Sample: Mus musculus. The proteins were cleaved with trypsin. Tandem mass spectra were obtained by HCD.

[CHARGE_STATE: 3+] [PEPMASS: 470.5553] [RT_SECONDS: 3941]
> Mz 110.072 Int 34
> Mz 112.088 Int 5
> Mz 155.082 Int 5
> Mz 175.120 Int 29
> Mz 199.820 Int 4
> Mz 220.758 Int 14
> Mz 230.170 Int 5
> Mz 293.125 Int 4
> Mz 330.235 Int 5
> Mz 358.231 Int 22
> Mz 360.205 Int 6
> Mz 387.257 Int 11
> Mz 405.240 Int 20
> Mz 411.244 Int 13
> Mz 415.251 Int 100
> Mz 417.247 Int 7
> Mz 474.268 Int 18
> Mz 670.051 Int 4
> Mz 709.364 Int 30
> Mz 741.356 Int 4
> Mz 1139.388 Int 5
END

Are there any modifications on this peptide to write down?
Yes, report a TMT 6/10/11-plex tag on the N-terminus, carbamidomethylation on C5 and phosphorylation on S6.

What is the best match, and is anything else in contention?
(+229.16)-GAGPC(+57.02)S(+79.97)PGLER - confident

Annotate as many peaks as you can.
415.251 b3+
175.120 y1+
358.231 b2+
474.268 y4+
387.257 a3+
417.247 y3+
330.235 a2+
230.170 intact tag
112.088 Imm-R-NH3
155.082 int. GP
741.356 b6-H3PO4+

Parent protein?
Inositol-trisphosphate 3-kinase A (Itpka, Q8R071), residues 15 to 25.

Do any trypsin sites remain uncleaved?
It has none.

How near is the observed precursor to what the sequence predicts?
Against the calculated m/z of 470.5530, the error is +4.8 ppm.

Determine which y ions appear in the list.
y1, y3 and y4.